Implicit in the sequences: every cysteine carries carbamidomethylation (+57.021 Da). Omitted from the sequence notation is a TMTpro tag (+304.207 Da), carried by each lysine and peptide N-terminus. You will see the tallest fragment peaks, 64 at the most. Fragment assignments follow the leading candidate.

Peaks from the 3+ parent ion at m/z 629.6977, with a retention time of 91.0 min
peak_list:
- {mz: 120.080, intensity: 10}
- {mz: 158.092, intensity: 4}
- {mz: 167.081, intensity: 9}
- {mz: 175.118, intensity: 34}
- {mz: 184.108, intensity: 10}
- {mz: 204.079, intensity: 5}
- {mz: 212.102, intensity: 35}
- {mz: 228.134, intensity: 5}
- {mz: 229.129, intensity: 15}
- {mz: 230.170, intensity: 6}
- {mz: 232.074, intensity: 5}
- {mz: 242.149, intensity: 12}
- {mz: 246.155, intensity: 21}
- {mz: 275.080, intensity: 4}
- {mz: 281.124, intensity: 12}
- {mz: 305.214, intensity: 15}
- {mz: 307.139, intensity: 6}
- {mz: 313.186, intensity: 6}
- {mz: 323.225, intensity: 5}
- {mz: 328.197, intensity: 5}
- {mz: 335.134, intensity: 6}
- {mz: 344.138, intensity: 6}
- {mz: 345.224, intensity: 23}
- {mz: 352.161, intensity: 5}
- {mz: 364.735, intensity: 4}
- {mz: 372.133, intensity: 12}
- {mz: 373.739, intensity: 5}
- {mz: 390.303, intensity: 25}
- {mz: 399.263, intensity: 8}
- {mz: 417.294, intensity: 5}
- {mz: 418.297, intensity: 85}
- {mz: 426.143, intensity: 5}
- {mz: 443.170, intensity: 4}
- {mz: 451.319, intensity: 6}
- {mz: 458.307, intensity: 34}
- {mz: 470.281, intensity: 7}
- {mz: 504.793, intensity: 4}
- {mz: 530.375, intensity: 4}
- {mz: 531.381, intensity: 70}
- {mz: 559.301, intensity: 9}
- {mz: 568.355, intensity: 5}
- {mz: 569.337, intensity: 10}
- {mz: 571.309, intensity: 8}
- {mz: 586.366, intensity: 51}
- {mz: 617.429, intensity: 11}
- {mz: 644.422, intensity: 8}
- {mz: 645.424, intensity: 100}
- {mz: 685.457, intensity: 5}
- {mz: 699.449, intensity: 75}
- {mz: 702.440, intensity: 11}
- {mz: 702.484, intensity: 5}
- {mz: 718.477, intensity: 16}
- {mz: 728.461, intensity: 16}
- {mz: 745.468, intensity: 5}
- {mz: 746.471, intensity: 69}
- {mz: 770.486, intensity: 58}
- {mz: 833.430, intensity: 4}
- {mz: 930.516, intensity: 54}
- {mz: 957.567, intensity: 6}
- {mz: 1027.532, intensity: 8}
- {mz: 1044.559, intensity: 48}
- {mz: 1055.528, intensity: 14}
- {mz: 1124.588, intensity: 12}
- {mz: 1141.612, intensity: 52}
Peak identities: y1-NH3 = 158.092; y1 = 175.118; int PN-CO = 184.108; int CA-CO = 204.079; int PN = 212.102; int LN = 228.134; y2-NH3 = 229.129; int CA = 232.074; int LQ = 242.149; y2 = 246.155; int NC = 275.080; intact tag = 305.214; int ALQ = 313.186; y3-NH3 = 328.197; y3 = 345.224; int PNC = 372.133; a1 = 390.303; b1 = 418.297; int PNCA = 443.170; y4 = 458.307; b2 = 531.381; y5-NH3 = 569.337; y10^2+ = 571.309; y5 = 586.366; a3 = 617.429; b3 = 645.424; y6 = 699.449; a4 = 718.477; b4-H2O = 728.461; b4 = 746.471; y7 = 770.486; y8 = 930.516; b6 = 957.567; y9-NH3 = 1027.532; y9 = 1044.559; y10-NH3 = 1124.588; y10 = 1141.612
What it could be: {"ILNTPNCALQIVAR": 0.99}
PTMs: only the fixed ones
Chemical formula: C76[13C]7H144N22[15N]2O23S
Calculated monoisotopic mass: 1886.0732 Da
Explained intensity: 85%
Cleavages seen: 13 of 13
Organism: Homo sapiens

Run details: In terms of species, the sample is from Homo sapiens. The proteins were cleaved with trypsin. Acquired on Orbitrap Exploris 480 with HCD.